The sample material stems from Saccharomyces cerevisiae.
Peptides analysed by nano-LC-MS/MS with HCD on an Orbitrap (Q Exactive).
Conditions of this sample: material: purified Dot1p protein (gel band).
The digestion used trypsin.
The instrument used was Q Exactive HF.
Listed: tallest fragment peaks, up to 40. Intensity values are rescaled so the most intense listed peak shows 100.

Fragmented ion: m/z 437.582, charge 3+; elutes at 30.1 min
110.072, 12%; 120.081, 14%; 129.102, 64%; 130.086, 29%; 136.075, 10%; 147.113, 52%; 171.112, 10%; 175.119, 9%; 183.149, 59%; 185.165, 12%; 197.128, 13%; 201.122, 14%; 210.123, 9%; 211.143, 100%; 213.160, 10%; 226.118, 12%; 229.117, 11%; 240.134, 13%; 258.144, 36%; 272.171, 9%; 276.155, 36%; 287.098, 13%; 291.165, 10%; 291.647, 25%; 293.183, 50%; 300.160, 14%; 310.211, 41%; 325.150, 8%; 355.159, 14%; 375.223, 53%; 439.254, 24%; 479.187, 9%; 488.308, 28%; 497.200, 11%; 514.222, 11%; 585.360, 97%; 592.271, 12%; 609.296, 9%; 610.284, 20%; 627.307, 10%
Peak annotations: int. PL (211.143) | y5 (585.360) | y1-H2O (129.102) | int. PL-CO (183.149) | y3 (375.223) | y1 (147.113) | y5++ (293.183) | int. LVP (310.211) | y2 (276.155) | y2-H2O (258.144) | y1-NH3 (130.086) | y4 (488.308) | int. PLVE (439.254) | b6-NH3 (610.284) | int. VE-CO (201.122) | int. VP (197.128) | int. DNG (287.098) | int. LV-CO (185.165) | b5-NH3 (497.200) | b5 (514.222) | int. VE (229.117) | int. LV (213.160) | b6 (627.307) | int. GL (171.112) | b2-H2O (210.123) | b6-H2O (609.296) | b3-H2O (325.150)
Candidates, best first:
1. [Acetyl]-GKDNGLVPLVEK | 80%
Measured neutral mass: 1309.724 Da